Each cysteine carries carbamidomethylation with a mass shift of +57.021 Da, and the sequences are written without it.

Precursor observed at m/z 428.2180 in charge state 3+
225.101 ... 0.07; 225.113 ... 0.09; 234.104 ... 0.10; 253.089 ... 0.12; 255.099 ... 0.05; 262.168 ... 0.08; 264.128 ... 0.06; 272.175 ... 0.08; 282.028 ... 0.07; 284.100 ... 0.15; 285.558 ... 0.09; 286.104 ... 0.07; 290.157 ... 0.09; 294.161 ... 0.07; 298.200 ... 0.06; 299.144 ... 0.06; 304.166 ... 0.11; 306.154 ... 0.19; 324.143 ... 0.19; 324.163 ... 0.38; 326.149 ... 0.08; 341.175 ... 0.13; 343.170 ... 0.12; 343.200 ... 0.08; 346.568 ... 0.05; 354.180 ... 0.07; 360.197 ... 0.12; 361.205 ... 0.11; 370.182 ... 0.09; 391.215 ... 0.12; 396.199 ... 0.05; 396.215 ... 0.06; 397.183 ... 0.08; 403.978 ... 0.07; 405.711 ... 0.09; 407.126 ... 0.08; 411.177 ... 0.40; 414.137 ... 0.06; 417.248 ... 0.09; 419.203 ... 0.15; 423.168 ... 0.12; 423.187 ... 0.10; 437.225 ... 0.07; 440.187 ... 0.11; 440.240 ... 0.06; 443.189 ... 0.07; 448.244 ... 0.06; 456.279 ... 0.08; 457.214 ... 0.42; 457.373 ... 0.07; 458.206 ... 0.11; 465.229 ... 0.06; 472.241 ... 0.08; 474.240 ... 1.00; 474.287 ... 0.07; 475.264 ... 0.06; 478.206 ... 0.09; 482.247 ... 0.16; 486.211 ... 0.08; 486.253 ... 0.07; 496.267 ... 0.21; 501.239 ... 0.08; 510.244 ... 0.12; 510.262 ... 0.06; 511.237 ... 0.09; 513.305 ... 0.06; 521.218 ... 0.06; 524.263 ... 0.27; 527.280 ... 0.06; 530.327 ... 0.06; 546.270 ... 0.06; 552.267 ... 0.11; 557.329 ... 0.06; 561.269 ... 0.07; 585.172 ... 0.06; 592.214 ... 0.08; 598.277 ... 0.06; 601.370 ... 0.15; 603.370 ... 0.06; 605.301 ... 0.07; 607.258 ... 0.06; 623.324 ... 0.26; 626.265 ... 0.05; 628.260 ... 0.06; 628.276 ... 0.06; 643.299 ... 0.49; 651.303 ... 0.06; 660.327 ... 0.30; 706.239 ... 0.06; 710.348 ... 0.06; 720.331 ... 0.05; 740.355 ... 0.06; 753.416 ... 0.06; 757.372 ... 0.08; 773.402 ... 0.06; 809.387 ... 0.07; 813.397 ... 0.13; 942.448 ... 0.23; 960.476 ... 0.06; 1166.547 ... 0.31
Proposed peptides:
1) VSHWLWNQGR: 0.99
Intensity explained: 41%
Cleavages seen: 5 of 9
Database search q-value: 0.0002
Source protein: Serine acetyltransferase (CCNA_02734, A0A0H3CBB9)
Interpreted peaks: b3-H2O at 306.154, b3 at 324.163, y3-NH3 at 343.170, y3 at 360.197, b6-H2O++ at 396.199, int. SHW at 411.177, int. HWL at 437.225, y4-NH3 at 457.214, y4 at 474.240, a4 at 482.247, int. WNQG at 486.211, b4 at 510.244, int. SHWL at 524.263, b5 at 623.324, y5-NH3 at 643.299, y6 at 773.402, y7-NH3 at 942.448, y9-NH3 at 1166.547

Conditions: Sample: Caulobacter vibrioides NA1000. The sample: strain: NA1000; material: whole cells. Proteins were cut into peptides with trypsin. The instrument used was timsTOF Pro.